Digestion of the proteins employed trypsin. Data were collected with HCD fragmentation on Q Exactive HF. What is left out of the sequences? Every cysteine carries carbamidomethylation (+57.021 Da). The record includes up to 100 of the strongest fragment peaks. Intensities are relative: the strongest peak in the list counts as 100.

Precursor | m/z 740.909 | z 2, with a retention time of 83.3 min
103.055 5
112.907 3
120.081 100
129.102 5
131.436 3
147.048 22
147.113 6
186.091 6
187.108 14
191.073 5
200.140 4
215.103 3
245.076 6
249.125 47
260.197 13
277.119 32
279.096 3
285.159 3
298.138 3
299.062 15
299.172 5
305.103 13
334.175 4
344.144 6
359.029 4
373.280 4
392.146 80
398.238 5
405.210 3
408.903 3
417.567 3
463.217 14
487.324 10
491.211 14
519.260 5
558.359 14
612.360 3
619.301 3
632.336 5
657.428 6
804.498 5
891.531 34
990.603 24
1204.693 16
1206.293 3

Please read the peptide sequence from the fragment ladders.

The precursor at m/z 740.909, charge 2+, has a neutral mass of 1479.803 Da.

y series, read from the C-terminus, starting from water plus a proton (19.018):
y1 147.113: +128.095 = K
y2 260.197: +113.084 = L/I
y3 373.280: +113.083 = L/I
y4 487.324: +114.044 = N
y5 558.359: +71.035 = A
y6 657.428: +99.069 = V
y7 804.498: +147.070 = F
y8 891.531: +87.033 = S
y9 990.603: +99.072 = V
y11 1204.693: +214.090 = a gap consistent with D + V
Spacing between the final y ion and MH+: 276.12 = a gap consistent with E + F

Reading from the N-terminal end, the b series starts at a proton (1.007):
b2 277.119: +276.112 = a gap consistent with E + F
b3 392.146: +115.027 = D
b4 491.211: +99.065 = V

These singly charged ions give only part of the sequence: (276.112 Da)DVVSFVANLLK. L stands for leucine or isoleucine, which have the same mass.

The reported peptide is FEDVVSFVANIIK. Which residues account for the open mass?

FE weighs 276.111, for the gap of 276.112.
Whole peptide: calculated 1479.797 Da, measured 1479.803.

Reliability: 99%
Ion assignments:
  120.081 F immonium
  392.146 b3
  249.125 a2
  891.531 y8
  277.119 b2
  990.603 y9
  1204.693 y11
  558.359 y5
  491.211 b4
  463.217 a4
  187.108 internal-VS
  260.197 y2
  487.324 y4
  657.428 y6
  344.144 internal-EDV
  245.076 internal-ED
  147.113 y1
  804.498 y7
  299.172 internal-ANI
  129.102 y1-H2O
  398.238 internal-VANI
  334.175 internal-VSF
  373.280 y3
  405.210 internal-SFVA
  215.103 internal-DV